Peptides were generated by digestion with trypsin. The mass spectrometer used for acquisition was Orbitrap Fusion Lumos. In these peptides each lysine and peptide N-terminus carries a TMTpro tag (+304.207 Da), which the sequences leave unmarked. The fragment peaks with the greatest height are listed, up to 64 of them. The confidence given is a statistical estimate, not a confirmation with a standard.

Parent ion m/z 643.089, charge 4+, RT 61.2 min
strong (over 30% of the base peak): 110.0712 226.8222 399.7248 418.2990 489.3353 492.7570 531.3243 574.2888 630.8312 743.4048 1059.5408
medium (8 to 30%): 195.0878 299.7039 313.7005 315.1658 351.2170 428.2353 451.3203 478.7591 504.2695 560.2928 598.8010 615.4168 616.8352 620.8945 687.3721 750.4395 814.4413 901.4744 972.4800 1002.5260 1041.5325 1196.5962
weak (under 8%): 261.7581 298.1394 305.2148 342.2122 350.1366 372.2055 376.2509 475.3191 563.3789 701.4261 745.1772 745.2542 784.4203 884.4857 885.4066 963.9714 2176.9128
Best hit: LAHGN(deam)GEYLIHGTSAPDSVGLR, probability 99%
Modifications: deamidation on N5
Molecular formula: C106[13C]7H178N30[15N]2O36
Residues whose order the peaks leave open: P16-D17, S18-R22
Fragment assignments: {"b8++": 574.29, "imm. H": 110.07, "b2": 489.34, "y11": 1059.54, "b7++": 492.76, "b9++": 630.83, "y7": 743.40, "y5": 531.32, "b5++": 399.72, "b1": 418.30, "y9": 901.47, "y12": 1196.60, "b3++": 313.70, "y12++": 598.80, "y10": 1002.53, "b10++": 687.37, "y8": 814.44, "internal-HG": 195.09, "b6++": 428.24, "y6-NH3++": 315.17, "b11+++": 504.27, "y11-H2O": 1041.53, "y19++": 972.48, "y7++": 372.21, "y19-NH3++": 963.97, "internal-GEY": 350.14, "b4++": 342.21, "b12++": 784.42, "intact tag": 305.21}